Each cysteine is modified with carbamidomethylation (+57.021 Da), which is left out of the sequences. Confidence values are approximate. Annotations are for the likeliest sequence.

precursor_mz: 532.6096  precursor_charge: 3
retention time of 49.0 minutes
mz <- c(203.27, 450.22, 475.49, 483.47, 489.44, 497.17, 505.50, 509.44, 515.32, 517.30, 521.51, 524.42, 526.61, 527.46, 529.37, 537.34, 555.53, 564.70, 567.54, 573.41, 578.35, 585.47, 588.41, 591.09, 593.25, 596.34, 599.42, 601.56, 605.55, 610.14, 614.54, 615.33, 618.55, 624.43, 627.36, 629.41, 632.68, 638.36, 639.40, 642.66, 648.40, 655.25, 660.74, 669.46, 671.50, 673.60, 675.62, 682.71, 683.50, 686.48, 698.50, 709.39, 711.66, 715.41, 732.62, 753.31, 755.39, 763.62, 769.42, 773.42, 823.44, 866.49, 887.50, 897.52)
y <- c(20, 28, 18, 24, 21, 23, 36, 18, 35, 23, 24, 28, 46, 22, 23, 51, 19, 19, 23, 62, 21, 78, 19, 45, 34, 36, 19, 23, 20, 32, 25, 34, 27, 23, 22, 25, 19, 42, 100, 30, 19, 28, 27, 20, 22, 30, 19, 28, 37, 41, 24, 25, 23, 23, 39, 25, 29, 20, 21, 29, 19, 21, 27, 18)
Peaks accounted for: b5 (573.41); y5 (537.34); precursor-H2O 3+ (526.61); y6 (638.36); b6 (686.48); b7 (773.42); y4 (450.22); b8 (887.50); y7 (709.39); b14 2+ or y14-H2O 2+ (711.66); y8 (823.44)
Proposed sequence: RTLSDISNATSAFGR (prob. 99%)
Modifications: none
Molecular formula: C66H110N22O24
Theoretical neutral mass: 1594.8063 Da
Mass error: +0.4 ppm
Matched intensity: 21%
Cleavages seen: 7 of 14
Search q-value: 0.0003
Neutral mass: 1594.807 Da
Residues the ladder does not order: R1-D5, A12-R15

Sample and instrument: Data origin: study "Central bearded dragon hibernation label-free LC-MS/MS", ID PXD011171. Organism(s): Pogona vitticeps. Enzyme: trypsin. Mass spectrometer: Orbitrap Fusion Lumos. The fragment scans are low resolution (about ±0.5 m/z).